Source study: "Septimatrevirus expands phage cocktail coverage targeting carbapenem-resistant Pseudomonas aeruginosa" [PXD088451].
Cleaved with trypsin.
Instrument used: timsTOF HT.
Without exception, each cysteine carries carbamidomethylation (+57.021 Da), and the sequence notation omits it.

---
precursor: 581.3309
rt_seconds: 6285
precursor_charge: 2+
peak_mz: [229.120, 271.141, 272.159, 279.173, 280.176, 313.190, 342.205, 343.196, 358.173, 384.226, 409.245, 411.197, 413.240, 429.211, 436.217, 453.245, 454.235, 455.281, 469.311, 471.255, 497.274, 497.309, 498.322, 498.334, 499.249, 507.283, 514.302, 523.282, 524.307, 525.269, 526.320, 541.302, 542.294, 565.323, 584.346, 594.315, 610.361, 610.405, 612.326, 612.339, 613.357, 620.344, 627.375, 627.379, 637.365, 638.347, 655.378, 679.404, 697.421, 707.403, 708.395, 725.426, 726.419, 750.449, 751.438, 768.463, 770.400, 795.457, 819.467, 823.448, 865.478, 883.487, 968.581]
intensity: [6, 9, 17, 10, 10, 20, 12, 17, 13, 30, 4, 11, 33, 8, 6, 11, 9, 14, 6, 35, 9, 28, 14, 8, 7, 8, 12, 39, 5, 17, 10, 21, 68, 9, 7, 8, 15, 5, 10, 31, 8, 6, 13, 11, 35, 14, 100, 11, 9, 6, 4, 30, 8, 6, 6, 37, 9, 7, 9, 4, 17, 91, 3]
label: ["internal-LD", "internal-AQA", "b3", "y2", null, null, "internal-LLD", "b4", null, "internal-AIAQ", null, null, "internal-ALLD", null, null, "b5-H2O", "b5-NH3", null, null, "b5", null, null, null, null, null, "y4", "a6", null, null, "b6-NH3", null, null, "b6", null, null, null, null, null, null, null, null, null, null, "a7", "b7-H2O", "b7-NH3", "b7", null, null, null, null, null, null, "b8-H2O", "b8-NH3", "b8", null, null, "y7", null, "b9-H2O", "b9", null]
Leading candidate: SAIAQALLDLF
Probability: 99%
Mods: none
Elemental formula: C54H88N12O16
Calculated mass: 1160.6441 Da
Error: +2.7 ppm
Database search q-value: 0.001
Neutral mass: 1160.647 Da
Cleavage: one end was not made by the enzyme
Order not shown by the fragments: S1-I3, L10-F11